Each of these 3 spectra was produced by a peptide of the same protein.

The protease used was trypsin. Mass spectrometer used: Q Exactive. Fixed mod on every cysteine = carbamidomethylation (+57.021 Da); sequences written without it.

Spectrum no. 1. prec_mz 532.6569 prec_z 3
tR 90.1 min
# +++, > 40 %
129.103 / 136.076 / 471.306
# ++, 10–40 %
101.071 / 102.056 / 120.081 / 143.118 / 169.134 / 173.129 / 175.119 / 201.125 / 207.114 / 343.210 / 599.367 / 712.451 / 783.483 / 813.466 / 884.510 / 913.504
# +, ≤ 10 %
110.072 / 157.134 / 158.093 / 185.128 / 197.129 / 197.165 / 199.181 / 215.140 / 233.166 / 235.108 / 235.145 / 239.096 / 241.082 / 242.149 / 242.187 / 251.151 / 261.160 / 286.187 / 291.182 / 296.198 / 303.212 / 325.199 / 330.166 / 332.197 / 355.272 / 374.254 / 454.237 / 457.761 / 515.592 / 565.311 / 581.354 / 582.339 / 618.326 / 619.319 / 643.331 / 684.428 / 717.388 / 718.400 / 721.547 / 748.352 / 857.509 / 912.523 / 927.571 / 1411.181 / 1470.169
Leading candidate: KLLSLEEALQPARK
Estimated confidence: 0.99
Fragment ions: imm. Q = 101.071; imm. E = 102.056; y1-H2O = 129.103; b3-H2O^2 = 169.134; b2 = 242.187; y2-NH3 = 286.187; y2 = 303.212; internal-PAR = 325.199; internal-SLE = 330.166; b3 = 355.272; y3 = 374.254; y4 = 471.306; y5-NH3 = 582.339; y5 = 599.367; b6 = 684.428; y6 = 712.451; y7 = 783.483; b7 = 813.466; b8 = 884.510; y8 = 912.523

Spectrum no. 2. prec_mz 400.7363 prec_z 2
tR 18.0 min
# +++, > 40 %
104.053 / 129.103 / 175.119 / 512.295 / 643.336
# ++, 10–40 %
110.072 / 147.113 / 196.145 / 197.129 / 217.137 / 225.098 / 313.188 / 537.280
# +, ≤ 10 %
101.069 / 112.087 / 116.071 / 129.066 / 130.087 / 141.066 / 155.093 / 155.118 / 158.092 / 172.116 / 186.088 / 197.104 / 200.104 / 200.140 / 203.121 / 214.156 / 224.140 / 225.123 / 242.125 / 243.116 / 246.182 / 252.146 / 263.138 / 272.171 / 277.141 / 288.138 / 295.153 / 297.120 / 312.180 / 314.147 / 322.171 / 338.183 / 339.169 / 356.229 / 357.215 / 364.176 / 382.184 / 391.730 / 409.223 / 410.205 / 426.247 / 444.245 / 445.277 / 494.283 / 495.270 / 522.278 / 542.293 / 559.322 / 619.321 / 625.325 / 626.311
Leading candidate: QLNAQVK
Estimated confidence: 0.98
Fragment ions: y1-H2O = 129.103; y1-NH3 = 130.087; y1 = 147.113; a2 = 214.156; b2-H2O = 224.140; b2-NH3 = 225.123; y2 = 246.182; b3-H2O = 338.183; b3-NH3 = 339.169; y3-H2O = 356.229; y3-NH3 = 357.215; prec-H2O^2 = 391.730; b4-H2O = 409.223; b4-NH3 = 410.205; y4 = 445.277; b5-H2O = 537.280; y5-NH3 = 542.293; y5 = 559.322

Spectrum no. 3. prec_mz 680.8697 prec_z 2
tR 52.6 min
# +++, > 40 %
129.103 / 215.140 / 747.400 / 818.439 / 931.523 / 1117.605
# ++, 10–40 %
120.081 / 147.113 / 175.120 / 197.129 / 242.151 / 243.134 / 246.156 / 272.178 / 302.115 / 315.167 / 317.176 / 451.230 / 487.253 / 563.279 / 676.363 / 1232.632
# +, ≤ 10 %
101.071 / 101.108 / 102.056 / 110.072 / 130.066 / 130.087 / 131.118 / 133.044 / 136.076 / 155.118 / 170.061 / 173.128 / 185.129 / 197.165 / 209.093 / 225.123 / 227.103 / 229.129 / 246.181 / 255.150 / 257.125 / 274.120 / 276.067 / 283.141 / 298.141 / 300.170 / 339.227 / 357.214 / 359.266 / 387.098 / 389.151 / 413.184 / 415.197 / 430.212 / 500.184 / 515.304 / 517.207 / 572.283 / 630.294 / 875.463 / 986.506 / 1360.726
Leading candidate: KDWLAALSTEAR
Estimated confidence: 0.99
Fragment ions: a1 = 101.108; imm. E = 102.056; y1 = 175.120; internal-LA = 185.129; b2-NH3 = 227.103; y2-NH3 = 229.129; y2 = 246.156; internal-WL-CO = 272.178; internal-DW-CO = 274.120; internal-WL = 300.170; internal-DW = 302.115; b3-NH3 = 413.184; internal-DWL = 415.197; b3 = 430.212; y5 = 563.279; y6 = 676.363; y7 = 747.400; y8 = 818.439; y9 = 931.523; y10 = 1117.605; y11 = 1232.632; prec = 1360.726

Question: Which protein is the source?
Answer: Deacetylase PdaC domain-containing protein (HMPREF9195_01184, A0AA87NS56, Treponema medium).

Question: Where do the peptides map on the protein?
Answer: KLLSLEEALQPARK (134-147), KDWLAALSTEAR (147-158), QLNAQVK (160-166).

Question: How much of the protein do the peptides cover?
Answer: They account for 32 of the protein's 225 residues (14%).